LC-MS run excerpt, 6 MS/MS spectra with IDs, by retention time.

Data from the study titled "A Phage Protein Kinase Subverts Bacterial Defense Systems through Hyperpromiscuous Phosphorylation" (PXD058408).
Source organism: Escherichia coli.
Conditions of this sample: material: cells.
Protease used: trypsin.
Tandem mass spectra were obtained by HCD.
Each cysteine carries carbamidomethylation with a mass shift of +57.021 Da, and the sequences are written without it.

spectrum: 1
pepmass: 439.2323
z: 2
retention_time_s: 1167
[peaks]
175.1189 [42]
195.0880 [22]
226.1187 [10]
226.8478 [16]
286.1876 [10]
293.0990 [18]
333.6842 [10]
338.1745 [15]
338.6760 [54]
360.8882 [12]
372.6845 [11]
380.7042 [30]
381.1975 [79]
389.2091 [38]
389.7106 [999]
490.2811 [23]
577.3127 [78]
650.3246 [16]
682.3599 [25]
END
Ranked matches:
#1 GDKSMALR - fairly confident, 90%
Explained intensity: 9%
Protein's organism: Escherichia coli
Precursor neutral mass: 876.450 Da
Explained peaks: 175.1189 [y1], 490.2811 [y4], 577.3127 [y5]

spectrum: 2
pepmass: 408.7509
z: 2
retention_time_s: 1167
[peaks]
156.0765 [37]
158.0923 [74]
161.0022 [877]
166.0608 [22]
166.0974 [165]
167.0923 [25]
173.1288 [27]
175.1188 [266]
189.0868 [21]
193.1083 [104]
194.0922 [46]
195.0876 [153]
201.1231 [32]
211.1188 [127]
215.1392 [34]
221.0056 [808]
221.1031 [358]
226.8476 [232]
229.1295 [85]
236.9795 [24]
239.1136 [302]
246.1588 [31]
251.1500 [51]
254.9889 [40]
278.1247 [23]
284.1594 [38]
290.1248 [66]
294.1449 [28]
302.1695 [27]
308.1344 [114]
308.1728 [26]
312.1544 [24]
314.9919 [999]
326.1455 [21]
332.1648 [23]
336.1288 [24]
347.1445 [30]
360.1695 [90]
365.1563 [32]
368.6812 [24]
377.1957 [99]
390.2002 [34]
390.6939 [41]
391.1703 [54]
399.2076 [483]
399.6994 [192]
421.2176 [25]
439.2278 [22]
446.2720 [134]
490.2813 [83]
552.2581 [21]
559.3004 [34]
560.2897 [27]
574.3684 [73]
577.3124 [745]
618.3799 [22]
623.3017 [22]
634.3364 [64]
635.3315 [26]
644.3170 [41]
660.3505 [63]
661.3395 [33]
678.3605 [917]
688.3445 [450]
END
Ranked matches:
#1 ELKSAIR - fairly confident, 90%
Explained intensity: 6%
Protein's organism: Escherichia coli
Precursor neutral mass: 815.487 Da
Explained peaks: 175.1188 [y1], 446.2720 [y4], 574.3684 [y5], 158.0923 [y1-NH3], 215.1392 [a2]

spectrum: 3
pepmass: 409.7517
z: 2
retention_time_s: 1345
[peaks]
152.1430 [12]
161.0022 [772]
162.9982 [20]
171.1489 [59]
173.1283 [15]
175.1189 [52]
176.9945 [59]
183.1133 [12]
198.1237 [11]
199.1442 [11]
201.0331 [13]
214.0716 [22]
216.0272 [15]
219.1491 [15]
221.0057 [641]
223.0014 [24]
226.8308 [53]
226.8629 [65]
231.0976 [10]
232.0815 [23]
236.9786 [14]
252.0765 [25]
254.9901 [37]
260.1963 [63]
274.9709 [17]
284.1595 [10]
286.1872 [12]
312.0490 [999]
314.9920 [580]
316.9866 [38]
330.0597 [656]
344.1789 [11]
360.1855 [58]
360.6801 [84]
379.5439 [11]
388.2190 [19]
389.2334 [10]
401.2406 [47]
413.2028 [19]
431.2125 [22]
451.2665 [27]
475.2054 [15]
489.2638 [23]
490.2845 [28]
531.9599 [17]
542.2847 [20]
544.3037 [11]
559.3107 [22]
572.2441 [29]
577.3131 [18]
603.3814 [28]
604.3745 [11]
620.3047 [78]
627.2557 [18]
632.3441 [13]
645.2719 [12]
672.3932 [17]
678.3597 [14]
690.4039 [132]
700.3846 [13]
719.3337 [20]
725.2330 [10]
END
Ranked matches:
#1 KSLTEIK - fairly confident, 90%
Explained intensity: 7%
Protein's organism: Escherichia coli
Precursor neutral mass: 817.489 Da
Explained peaks: 260.1963 [y2], 389.2334 [y3], 490.2845 [y4], 603.3814 [y5], 690.4039 [y6], 559.3107 [b5], 672.3932 [b6], 198.1237 [b2-H2O], 542.2847 [b5-NH3], 401.2406 [p-NH3++]

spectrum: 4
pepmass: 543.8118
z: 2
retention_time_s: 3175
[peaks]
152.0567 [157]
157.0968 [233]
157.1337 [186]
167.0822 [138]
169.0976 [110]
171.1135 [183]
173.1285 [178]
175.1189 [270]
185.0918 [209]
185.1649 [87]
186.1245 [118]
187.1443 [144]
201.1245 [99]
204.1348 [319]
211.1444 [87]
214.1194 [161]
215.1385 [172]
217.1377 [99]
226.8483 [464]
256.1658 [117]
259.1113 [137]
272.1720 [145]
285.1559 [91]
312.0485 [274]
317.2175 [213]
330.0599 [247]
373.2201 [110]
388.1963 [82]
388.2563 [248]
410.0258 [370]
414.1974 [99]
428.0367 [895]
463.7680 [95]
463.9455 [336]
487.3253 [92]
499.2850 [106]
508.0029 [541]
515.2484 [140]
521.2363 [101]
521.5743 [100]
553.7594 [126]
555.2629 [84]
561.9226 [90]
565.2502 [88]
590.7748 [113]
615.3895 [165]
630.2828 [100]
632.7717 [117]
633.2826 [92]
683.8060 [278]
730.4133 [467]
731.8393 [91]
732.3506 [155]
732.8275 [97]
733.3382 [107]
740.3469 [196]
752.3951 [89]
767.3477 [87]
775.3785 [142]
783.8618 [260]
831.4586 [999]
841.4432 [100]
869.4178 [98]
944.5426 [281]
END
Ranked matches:
#1 AALTDQVALGK - confident, 99%
Explained intensity: 28%
Precursor neutral mass: 1085.609 Da
Explained peaks: 204.1348 [y2], 317.2175 [y3], 388.2563 [y4], 487.3253 [y5], 615.3895 [y6], 730.4133 [y7], 831.4586 [y8], 944.5426 [y9], 256.1658 [b3], 186.1245 [y2-H2O], 463.7680 [y9-H2O++], 499.2850 [y10-H2O++], 752.3951 [b8-H2O], 414.1974 [int DQVA]

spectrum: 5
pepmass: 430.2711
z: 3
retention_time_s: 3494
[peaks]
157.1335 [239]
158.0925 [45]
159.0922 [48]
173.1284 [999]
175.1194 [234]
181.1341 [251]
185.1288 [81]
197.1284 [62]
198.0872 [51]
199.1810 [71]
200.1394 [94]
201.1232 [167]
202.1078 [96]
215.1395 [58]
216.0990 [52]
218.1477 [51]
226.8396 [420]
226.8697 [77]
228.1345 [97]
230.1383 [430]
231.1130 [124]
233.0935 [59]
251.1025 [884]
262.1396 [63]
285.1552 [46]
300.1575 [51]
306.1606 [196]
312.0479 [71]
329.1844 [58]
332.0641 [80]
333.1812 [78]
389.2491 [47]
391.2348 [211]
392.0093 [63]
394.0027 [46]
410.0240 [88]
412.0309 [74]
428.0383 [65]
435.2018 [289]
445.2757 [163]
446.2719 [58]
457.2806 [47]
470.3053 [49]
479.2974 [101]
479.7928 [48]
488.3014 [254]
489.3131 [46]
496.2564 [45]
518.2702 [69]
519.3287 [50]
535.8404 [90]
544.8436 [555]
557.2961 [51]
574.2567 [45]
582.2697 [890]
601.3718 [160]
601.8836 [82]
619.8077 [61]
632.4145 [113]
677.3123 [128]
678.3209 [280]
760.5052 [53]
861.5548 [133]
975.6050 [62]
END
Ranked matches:
#1 SLINTKIKPFK - confident, 99%
Explained intensity: 30%
Protein's organism: Escherichia coli
Precursor neutral mass: 1287.791 Da
Explained peaks: 391.2348 [y3], 519.3287 [y4], 632.4145 [y5], 760.5052 [y6], 861.5548 [y7], 975.6050 [y8], 488.3014 [y8++], 544.8436 [y9++], 201.1232 [b2], 479.2974 [y8-H2O++], 479.7928 [y8-NH3++], 535.8404 [y9-H2O++], 489.3131 [b9-H2O++], 173.1284 [a2], 329.1844 [int INT]

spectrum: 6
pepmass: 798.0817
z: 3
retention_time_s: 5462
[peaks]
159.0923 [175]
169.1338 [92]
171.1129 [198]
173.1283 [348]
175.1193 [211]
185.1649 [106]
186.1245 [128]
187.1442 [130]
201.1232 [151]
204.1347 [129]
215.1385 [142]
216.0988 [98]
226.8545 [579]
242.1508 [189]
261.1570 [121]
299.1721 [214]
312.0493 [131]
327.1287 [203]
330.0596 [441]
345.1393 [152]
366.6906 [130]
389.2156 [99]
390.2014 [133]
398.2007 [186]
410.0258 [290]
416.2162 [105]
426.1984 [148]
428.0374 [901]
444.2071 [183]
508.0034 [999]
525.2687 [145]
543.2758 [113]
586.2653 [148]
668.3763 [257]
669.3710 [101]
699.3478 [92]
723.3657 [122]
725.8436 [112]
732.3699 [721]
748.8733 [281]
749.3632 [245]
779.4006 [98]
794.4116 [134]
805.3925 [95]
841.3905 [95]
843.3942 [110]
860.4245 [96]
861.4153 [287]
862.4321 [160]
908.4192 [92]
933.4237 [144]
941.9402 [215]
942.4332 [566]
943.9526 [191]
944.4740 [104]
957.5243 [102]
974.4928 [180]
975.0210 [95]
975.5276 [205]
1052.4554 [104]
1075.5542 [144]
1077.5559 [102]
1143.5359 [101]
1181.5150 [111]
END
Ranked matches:
#1 ETNVVLKPGMTFTIEPM(ox)VNAGK - fairly confident, 90%
Explained intensity: 30%
Protein's organism: Escherichia coli
Precursor neutral mass: 2391.223 Da
Explained peaks: 204.1347 [y2], 389.2156 [y4], 732.3699 [y7], 366.6906 [y7++], 861.4153 [y8], 974.4928 [y9], 1075.5542 [y10], 975.0210 [y18++], 345.1393 [b3], 444.2071 [b4], 543.2758 [b5], 186.1245 [y2-H2O], 668.3763 [y7-CH4SO], 843.3942 [y8-H2O], 860.4245 [y16-NH3++], 327.1287 [b3-H2O], 426.1984 [b4-H2O], 525.2687 [b5-H2O], 944.4740 [b17-NH3++], 416.2162 [a4], 586.2653 [int PM(ox)VNAG], 975.5276 [y18++ isotope]